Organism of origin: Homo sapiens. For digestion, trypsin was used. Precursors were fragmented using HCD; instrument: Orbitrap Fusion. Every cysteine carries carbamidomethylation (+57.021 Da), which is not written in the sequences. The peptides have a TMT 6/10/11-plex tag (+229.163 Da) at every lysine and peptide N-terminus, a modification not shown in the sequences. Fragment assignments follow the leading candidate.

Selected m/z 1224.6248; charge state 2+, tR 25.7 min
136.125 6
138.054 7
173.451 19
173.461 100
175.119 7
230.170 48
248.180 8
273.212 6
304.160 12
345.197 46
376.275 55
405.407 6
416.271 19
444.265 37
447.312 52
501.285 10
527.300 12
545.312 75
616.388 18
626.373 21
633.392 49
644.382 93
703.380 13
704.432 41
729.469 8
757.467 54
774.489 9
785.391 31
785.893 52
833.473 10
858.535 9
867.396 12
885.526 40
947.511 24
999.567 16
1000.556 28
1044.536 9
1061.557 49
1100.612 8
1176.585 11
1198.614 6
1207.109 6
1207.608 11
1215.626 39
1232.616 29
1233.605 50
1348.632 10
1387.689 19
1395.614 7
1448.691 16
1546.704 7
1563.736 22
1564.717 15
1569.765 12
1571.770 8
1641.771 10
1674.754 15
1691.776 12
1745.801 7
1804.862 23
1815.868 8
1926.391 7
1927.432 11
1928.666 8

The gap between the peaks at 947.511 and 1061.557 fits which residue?
Difference 114.046, in line with asparagine (N) (residue mass 114.043).

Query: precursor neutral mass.
Mass (neutral) 2447.235 Da, computed as (m/z − 1.00728) × 2.

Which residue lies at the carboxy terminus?
Lysine, K.

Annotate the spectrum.
376.275 y1; 447.312 y2; 633.392 y3; 704.432 y4; 833.473 y5; 947.511 y6; 1061.557 y7; 1176.585 y8; 1233.605 y9; 1348.632 y10; 1563.736 y12; 1691.776 y13; 1804.862 y14; 345.197 b1; 444.265 b2; 545.312 b3; 644.382 b4; 757.467 b5; 885.526 b6; 999.567 b7; 1100.612 b8; 1387.689 b11; 1815.868 b15; 1044.536 y7-NH3; 1546.704 y12-NH3; 1674.754 y13-NH3; 527.300 b3-H2O; 626.373 b4-H2O; 1198.614 b9-NH3; 416.271 a2; 616.388 a4; 729.469 a5; 230.170 tag ion

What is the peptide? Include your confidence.
#1 DVTVLQNTDGN(deam)NNEAWAK, very strong

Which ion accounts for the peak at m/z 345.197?
Identity of m/z 345.197: b1 - the first residue (D), charge 1+.

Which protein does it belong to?
Lactotransferrin (LTF, P02788), residues 566 to 583.

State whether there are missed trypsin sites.
No.

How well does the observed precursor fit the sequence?
The mass error is +0.7 ppm, as the calculated m/z is 1224.6240.